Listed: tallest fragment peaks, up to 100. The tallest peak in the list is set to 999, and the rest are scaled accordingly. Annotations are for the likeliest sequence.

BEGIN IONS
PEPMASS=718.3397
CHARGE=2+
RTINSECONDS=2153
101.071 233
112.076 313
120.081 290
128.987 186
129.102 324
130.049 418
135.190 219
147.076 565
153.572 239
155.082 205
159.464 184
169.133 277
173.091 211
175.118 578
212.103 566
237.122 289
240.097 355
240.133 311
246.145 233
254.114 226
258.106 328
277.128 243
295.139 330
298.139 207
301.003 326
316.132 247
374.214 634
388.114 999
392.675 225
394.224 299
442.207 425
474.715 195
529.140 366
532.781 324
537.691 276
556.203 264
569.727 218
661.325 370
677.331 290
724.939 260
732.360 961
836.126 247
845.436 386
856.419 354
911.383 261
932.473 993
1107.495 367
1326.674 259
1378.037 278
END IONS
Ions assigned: 101.071 (a1) | 175.118 (y1) | 240.097 (b2-H2O) | 258.106 (b2) | 374.214 (y4) | 388.114 (b3-NH3) | 661.325 (y7) | 732.360 (y8) | 845.436 (y9) | 932.473 (y10)
Rank 1: QEM[Oxidation]VSIATADAAGR (prob. 99%)
PTMs: oxidation on M3
Chemical formula: C57H98N18O23S
Calculated monoisotopic mass: 1434.6773 Da
Precursor mass error: -8.7 ppm
Intensity explained: 34%
Cleavages seen: 7 of 13
Organism: Nitrospira moscoviensis
Precursor neutral mass: 1434.665 Da
Residues whose order the peaks leave open: Q1-E2, M3-V4, T8-D10, A11-G13

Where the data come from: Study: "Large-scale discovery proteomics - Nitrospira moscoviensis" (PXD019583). Organism: Nitrospira moscoviensis. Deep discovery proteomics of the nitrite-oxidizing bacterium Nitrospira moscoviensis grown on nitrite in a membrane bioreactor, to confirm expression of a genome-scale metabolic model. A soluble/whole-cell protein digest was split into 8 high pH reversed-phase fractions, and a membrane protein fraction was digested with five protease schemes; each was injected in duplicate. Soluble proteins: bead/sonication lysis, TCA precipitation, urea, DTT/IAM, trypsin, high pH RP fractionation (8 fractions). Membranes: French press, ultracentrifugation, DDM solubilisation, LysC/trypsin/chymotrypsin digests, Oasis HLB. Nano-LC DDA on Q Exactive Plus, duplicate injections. Sample details: run type: fraction series; strain: M-1; genome: NZ_CP011801.1; material: cells; medium: NOB mineral salts medium with nitrite; setting: membrane bioreactor, steady state; extract: soluble protein fraction, high pH reversed-phase fractionated; fraction: high pH fraction 2. The digesting enzyme was trypsin.